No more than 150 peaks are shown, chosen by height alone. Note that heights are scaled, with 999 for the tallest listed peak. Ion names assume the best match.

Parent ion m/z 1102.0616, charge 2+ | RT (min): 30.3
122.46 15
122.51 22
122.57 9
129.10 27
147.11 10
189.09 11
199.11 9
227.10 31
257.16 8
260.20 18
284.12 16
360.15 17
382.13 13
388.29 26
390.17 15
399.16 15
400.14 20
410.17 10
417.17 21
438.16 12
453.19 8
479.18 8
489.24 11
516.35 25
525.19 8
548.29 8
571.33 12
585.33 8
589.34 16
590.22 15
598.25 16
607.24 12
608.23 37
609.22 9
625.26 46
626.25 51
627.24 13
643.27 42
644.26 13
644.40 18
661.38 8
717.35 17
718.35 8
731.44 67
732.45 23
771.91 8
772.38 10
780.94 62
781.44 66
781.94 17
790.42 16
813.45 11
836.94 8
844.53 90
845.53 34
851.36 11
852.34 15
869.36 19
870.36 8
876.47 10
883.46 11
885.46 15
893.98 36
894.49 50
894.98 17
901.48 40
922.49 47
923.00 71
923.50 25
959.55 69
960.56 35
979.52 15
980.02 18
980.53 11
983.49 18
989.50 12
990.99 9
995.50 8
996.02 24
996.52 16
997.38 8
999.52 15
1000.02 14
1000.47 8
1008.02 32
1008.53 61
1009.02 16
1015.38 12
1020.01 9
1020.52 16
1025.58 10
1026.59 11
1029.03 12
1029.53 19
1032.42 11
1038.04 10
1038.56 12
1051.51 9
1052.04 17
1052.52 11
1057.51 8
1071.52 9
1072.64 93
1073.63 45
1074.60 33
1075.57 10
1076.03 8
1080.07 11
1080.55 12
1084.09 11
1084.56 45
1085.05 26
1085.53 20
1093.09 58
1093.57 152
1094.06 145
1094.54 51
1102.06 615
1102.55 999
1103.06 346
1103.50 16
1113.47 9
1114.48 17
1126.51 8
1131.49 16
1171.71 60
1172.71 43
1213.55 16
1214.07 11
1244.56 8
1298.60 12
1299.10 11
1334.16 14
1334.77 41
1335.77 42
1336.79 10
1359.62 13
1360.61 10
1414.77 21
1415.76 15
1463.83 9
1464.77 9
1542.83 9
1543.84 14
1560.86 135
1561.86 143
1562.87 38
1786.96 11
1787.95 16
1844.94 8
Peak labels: 147.11 = y1 | 260.20 = y2 | 388.29 = y3 | 516.35 = y4 | 731.44 = y6 | 844.53 = y7 | 959.55 = y8 | 1072.64 = y9 | 1171.71 = y10 | 1334.77 = y11 | 1463.83 = y12 | 1560.86 = y13 | 780.94 = y13++ | 1786.96 = y15 | 893.98 = y15++ | 922.49 = y16++ | 979.52 = y17++ | 1008.02 = y18++ | 189.09 = b2 | 360.15 = b4 | 417.17 = b5 | 643.27 = b7 | 869.36 = b9 | 1032.42 = b10 | 1131.49 = b11 | 1359.62 = b13 | 129.10 = y1-H2O | 1543.84 = y13-NH3 | 836.94 = y14-NH3++ | 885.46 = y15-NH3++ | 999.52 = y18-NH3++ | 399.16 = b5-H2O | 400.14 = b5-NH3 | 625.26 = b7-H2O | 626.25 = b7-NH3 | 851.36 = b9-H2O | 852.34 = b9-NH3 | 1113.47 = b11-H2O | 1114.48 = b11-NH3 | 1020.01 = b19-H2O++ | 1103.50 = a11 | 1102.06 = p++ | 199.11 = internal-PE-CO | 227.10 = internal-PE | 284.12 = internal-GPE | 390.17 = internal-PEY | 717.35 = internal-PEYVLD | 718.35 = internal-PEYVLD 13C | 732.45 = y6 13C | 781.44 = y13++ 13C | 781.94 = y13++ 13C2 | 845.53 = y7 13C | 894.49 = y15++ 13C | 894.98 = y15++ 13C2 | 923.00 = y16++ 13C | 923.50 = y16++ 13C2 | 960.56 = y8 13C | 980.02 = y17++ 13C | 980.53 = y17++ 13C2 | 1000.02 = y18-NH3++ 13C | 1008.53 = y18++ 13C | 1009.02 = y18++ 13C2 | 1073.63 = y9 13C | 1102.55 = p++ 13C | 1103.06 = p++ 13C2 | 1172.71 = y10 13C | 1335.77 = y11 13C | 1360.61 = b13 13C | 1561.86 = y13 13C | 1562.87 = y13 13C2
Match: TSGNGPEPEYVLDLSQQKLK, 99%
Modifications: none | Elemental formula: C96H155N25O34 | Monoisotopic mass: 2202.1168 Da | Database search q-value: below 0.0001 | From protein: AsmA-like C-terminal domain-containing protein (Amuc_1639, B2UM15) | Location: 222-241

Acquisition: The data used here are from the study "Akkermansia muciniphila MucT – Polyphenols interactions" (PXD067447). Taxonomy: Akkermansia muciniphila ATCC BAA-835. Digested with trypsin. Acquisition details: instrument Orbitrap Exploris 480, fragmentation HCD.